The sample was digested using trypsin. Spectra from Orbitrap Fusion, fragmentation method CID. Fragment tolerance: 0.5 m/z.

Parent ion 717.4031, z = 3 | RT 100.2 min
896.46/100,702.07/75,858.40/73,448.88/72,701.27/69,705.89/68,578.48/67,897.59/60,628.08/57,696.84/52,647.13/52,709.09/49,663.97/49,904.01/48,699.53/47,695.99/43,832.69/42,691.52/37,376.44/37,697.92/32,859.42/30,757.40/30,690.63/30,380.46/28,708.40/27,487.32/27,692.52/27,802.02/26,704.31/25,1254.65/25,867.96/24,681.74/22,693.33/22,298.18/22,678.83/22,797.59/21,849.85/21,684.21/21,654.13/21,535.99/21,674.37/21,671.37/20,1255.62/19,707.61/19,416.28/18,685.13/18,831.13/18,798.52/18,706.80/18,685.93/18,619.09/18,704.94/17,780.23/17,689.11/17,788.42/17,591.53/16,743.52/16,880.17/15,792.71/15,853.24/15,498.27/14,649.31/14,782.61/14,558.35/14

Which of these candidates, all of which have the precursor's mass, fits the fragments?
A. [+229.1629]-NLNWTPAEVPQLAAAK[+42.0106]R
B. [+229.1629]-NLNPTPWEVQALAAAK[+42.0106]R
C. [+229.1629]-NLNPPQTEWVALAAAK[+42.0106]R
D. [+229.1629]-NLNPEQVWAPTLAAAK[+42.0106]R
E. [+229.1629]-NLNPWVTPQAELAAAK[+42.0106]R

A, sequence [+229.1629]-NLNWTPAEVPQLAAAK[+42.0106]R.

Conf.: very high
Peak labels: [(416.28, "y_3"), (448.88, "y_8²⁺"), (487.32, "y_4"), (498.27, "y_9²⁺"), (558.35, "y_5"), (578.48, "b_8²⁺"), (628.08, "b_9²⁺"), (647.13, "y_12²⁺"), (671.37, "y_6"), (757.40, "b_4"), (832.69, "b_13²⁺"), (858.40, "b_5"), (859.42, "b_5+i"), (867.96, "b_14²⁺"), (896.46, "y_8"), (897.59, "y_8+i"), (1254.65, "b_9"), (1255.62, "b_9+i")]